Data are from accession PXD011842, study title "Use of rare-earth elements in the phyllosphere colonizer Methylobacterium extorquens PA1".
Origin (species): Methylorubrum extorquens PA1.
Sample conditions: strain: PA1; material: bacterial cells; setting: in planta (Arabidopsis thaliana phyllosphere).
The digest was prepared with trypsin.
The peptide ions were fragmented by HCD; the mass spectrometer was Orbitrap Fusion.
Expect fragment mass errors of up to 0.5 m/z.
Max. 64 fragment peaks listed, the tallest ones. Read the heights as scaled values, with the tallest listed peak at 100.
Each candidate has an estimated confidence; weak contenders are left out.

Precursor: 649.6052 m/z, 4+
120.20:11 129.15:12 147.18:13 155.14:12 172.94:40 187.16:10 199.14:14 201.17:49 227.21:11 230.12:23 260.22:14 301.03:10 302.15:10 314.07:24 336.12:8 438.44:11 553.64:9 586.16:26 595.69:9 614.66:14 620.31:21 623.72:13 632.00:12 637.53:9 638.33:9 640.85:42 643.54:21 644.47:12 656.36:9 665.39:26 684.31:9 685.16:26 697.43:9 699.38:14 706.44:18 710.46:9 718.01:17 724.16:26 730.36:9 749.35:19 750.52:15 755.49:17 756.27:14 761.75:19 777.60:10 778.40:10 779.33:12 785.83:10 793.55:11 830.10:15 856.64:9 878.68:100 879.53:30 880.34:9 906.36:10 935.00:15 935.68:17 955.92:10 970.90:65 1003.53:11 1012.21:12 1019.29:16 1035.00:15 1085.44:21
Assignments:
y1 +K	147.18
y2 +I	260.22
y10++	632.00
y13++ +HMQ	830.10
y14++ +P	878.68
y15++ +L	935.00
y16++ +A	970.90
y18++ +TQ	1085.44
b2 +AE	201.17
b3 +I	314.07
b6 +LTQ	656.36
y1-H2O	129.15
b6-H2O	638.33
b7-NH3	710.46
a2	172.94
y12++ or y19+++	761.75
Ranked matches: {"AEILTQALPHMQRYDQEIVVIK": "confident"}
Modified residues: none
Calculated monoisotopic mass: 2594.3890 Da
Error: +1.0 ppm
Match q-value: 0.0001
Protein: Acetylglutamate kinase (argB, A0A1P8QUI4)
Organism: Methylorubrum extorquens
Measured neutral mass: 2594.392 Da